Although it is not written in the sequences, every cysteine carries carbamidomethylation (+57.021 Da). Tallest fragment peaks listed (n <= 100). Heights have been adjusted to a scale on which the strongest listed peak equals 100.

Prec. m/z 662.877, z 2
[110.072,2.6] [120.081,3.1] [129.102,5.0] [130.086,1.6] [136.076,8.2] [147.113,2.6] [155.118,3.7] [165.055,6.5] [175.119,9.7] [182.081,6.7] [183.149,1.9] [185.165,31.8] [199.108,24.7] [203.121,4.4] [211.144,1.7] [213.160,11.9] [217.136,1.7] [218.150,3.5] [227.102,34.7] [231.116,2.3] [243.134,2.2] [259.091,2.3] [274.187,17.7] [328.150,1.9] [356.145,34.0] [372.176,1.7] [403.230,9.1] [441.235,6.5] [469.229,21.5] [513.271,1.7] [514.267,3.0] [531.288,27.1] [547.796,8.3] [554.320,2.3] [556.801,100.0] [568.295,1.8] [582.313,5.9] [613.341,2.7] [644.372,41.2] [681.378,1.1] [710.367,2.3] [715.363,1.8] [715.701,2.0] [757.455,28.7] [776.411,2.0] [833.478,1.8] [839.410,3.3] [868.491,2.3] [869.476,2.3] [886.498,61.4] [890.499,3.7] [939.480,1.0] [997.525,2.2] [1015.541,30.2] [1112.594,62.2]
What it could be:
1) VLPEEIIQEVR (confidence 99%)
Modifications: none; Explained intensity: 88%; Bonds covered: 10 of 10; Protein: MRG/MORF4L-binding protein (MRGBP, Q9NV56); Position in protein: 106-116; Taxon: Homo sapiens
Peak assignments: y1+ = 175.119, internal-LP-CO = 183.149, a2+ = 185.165, internal-PE-CO = 199.108, internal-LP = 211.144, b2+ = 213.160, internal-PE = 227.102, internal-EI = 243.134, internal-EE = 259.091, y2+ = 274.187, internal-PEE = 356.145, internal-EEI = 372.176, y3+ = 403.230, internal-LPEE = 469.229, y4-NH3+ = 514.267, y4+ = 531.288, y9-H2O++ = 547.796, y9++ = 556.801, b5+ = 568.295, internal-PEEII = 582.313, y10++ = 613.341, y5+ = 644.372, b6+ = 681.378, internal-PEEIIQ = 710.367, y6+ = 757.455, y7-H2O+ = 868.491, y7-NH3+ = 869.476, y7+ = 886.498, y8-H2O+ = 997.525, y8+ = 1015.541, y9+ = 1112.594

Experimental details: The sample derives from Homo sapiens. Fragmented using HCD.